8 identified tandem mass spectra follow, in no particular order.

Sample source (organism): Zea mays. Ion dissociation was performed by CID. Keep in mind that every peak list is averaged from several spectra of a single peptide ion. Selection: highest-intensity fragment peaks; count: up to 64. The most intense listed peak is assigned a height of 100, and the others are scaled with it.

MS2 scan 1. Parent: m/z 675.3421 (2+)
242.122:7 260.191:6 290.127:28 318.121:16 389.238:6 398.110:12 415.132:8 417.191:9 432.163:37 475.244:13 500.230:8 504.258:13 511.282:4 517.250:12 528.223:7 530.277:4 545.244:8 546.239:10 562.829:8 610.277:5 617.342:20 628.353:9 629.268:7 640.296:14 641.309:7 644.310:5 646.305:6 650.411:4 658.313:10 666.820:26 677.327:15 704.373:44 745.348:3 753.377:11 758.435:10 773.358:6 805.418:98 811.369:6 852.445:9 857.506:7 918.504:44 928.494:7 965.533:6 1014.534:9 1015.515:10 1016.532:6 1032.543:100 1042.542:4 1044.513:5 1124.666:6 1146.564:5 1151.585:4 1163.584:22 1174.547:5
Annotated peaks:
ion	m/z
y2	260.191
y3	389.238
y4	504.258
y5	617.342
y6	704.373
y7	805.418
y8	918.504
y9	1032.543
y10	1163.584
b2	318.121
b3	432.163
b4	545.244
b5	646.305
y9-H2O	1014.534
y9-NH3	1015.515
y10-NH3	1146.564
b3-NH3	415.132
b4-NH3	528.223
b5-NH3	629.268
a2	290.127
a4	517.250
parent-NH3^2	666.820
int(TSLD)	417.191
y9-NH3+i	1016.532
Possible identities:
- WMNITSLDELK: secure, 99%
Calculated monoisotopic mass: 1348.6697 Da

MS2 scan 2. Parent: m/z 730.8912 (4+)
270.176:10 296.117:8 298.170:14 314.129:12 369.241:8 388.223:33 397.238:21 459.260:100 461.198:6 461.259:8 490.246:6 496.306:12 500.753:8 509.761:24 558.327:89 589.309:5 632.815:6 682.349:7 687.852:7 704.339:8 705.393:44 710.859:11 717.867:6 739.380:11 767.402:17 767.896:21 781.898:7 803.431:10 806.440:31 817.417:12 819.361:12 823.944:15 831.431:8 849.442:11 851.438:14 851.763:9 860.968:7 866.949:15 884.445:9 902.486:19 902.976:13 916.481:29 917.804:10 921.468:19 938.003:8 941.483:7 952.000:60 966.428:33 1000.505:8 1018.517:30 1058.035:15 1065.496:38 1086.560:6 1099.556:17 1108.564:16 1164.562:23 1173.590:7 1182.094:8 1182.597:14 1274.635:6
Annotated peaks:
ion	m/z
y4	388.223
y5	459.260
y6	558.327
y7	705.393
y8	806.440
y9	921.468
y10	1018.517
y10^2	509.761
y13	1274.635
y26^3	851.438
y27^3	884.445
b3	270.176
b4	369.241
b13	1182.597
b15^2	710.859
b16^2	767.402
b17^2	823.944
b19^2	916.481
b20^2	952.000
b22^2	1058.035
b23^2	1108.564
b23^3	739.380
b24^2	1182.094
y10-H2O^2	500.753
b23-H2O^2	1099.556
b24-NH3^2	1173.590
int(PDT-H2O)	296.117
int(PDT)	314.129
int(PDTF)	461.198
b16^2+i	767.896
y26^3+i	851.763
Possible identities:
- VAVVGGSHGGFLTTHLIGQAPDTFVAAAAR: probable, 90%
Calculated monoisotopic mass: 2919.5355 Da

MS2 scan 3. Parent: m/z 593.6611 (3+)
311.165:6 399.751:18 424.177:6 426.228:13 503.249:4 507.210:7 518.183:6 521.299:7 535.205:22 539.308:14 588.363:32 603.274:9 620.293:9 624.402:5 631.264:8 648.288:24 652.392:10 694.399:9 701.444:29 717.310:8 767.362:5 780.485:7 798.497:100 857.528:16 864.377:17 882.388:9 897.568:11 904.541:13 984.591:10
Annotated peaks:
ion	m/z
y6	588.363
y7	701.444
y8	798.497
y8^2	399.751
y9	897.568
y10	984.591
b5	535.205
b6	648.288
b8	882.388
y8-H2O	780.485
b5-NH3	518.183
b6-NH3	631.264
b8-H2O	864.377
a5	507.210
a6	620.293
int(PLGGT)	426.228
int(PLGGTI)	539.308
Possible identities:
- YEGGQIFSVPLGGTILK: probable, 90%
Calculated monoisotopic mass: 1777.9614 Da

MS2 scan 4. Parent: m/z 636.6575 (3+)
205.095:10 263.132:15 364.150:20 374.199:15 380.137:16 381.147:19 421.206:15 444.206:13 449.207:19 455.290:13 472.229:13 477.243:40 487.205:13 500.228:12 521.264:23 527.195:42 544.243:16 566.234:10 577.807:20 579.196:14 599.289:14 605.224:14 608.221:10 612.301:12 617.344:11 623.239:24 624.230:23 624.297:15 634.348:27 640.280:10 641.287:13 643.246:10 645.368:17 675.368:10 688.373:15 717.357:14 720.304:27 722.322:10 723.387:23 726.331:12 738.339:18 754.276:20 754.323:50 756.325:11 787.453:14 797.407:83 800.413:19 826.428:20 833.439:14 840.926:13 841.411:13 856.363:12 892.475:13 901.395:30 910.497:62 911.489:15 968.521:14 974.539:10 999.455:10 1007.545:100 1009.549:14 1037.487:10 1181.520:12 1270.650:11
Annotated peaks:
ion	m/z
y4	521.264
y5	634.348
y6	797.407
y7	910.497
y8	1007.545
y9^2	577.807
b3	380.137
b4	527.195
b5	640.280
b6	754.323
b7	901.395
y7-H2O	892.475
a5	612.301
a6	726.331
int(SEF)	364.150
int(PIY)	374.199
y7+i	911.489
Possible identities:
- YSEFINFPIYLWSTK: secure, 99%
Calculated monoisotopic mass: 1906.9505 Da

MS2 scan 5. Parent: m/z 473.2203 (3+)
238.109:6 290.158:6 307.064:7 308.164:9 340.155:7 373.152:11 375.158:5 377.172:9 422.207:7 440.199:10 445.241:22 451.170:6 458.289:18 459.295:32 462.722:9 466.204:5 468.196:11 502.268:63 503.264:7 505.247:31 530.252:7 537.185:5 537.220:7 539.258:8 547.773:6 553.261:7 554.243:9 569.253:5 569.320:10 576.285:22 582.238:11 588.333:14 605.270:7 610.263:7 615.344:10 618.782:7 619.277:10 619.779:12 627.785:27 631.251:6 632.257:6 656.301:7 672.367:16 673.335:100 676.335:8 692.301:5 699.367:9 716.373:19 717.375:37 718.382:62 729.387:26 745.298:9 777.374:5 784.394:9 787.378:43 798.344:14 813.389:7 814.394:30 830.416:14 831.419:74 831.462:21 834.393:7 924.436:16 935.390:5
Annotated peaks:
ion	m/z
y4	505.247
y5	576.285
y6	673.335
y7	787.378
y8	924.436
y8^2	462.722
y10^2	547.773
y11^2	627.785
b5	631.251
b6	745.298
b6^2	373.152
y6-NH3	656.301
y10-NH3^2	539.258
y11-NH3^2	619.277
int(GIH)	308.164
int(GIHN)	422.207
int(C[Carbamidomethyl]GIH)	468.196
y11-NH3^2+i	619.779
Possible identities:
- YC[Carbamidomethyl]GIHNPAC[Carbamidomethyl]VAR: secure, 99%
Calculated monoisotopic mass: 1416.6391 Da

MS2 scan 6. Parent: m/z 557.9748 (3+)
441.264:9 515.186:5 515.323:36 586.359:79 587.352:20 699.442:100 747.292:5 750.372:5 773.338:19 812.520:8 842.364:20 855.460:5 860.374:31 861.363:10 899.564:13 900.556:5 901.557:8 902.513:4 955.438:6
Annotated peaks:
ion	m/z
y5	515.323
y6	586.359
y7	699.442
y8	812.520
b4	441.264
b7	773.338
b8	860.374
b8-H2O	842.364
b9-H2O	955.438
y6+i	587.352
b8+i	861.363
Possible identities:
- VEVIN[Deamidated]GC[Carbamidomethyl]SILAAVGLR: probable, 90%
Calculated monoisotopic mass: 1670.9025 Da; Protein: Bifunctional aspartokinase/homoserine dehydrogenase 2, chloroplastic (AKHSDH2, P49080)

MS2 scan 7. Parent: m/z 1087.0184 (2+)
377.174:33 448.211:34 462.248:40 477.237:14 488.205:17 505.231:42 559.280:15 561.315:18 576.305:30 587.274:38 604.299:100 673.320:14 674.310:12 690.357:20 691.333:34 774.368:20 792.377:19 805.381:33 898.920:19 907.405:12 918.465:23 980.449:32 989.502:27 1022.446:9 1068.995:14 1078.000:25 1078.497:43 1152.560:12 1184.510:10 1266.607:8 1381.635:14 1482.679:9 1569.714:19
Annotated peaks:
ion	m/z
y4	462.248
y5	561.315
y6	690.357
y7	805.381
y8	918.465
y9	989.502
y10	1152.560
y11	1266.607
y12	1381.635
y13	1482.679
y14	1569.714
y17^2	898.920
y18^2	980.449
b3	377.174
b4	448.211
b5	505.231
b6	604.299
b7	691.333
b8	792.377
b9	907.405
b11	1184.510
b5-NH3	488.205
b6-NH3	587.274
b7-H2O	673.320
b7-NH3	674.310
b8-H2O	774.368
a5	477.237
a6	576.305
parent-H2O^2	1078.000
parent-NH3^2	1078.497
Possible identities:
- VNYAGVSTN[Deamidated]NYALDEVSEVK: secure, 98%
Calculated monoisotopic mass: 2172.0223 Da

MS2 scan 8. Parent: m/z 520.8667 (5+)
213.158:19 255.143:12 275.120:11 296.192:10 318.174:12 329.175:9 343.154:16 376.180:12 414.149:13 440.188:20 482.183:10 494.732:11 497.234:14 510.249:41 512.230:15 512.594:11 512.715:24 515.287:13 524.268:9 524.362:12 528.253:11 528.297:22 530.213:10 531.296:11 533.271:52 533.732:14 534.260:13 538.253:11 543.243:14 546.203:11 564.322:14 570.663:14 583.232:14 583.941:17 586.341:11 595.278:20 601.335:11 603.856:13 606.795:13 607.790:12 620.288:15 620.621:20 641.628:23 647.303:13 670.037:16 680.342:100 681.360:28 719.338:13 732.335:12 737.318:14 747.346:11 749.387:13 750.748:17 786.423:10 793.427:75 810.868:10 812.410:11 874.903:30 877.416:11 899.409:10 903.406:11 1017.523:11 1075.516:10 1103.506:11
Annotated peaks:
ion	m/z
y4	510.249
y5	647.303
y8	1075.516
y8^2	538.253
y9^2	606.795
y11^2	732.335
y13^2	874.903
b2	213.158
b5	528.297
Possible identities:
- VISIDVPQVWNHHEWIHSFEK: probable, 90%
Calculated monoisotopic mass: 2599.2972 Da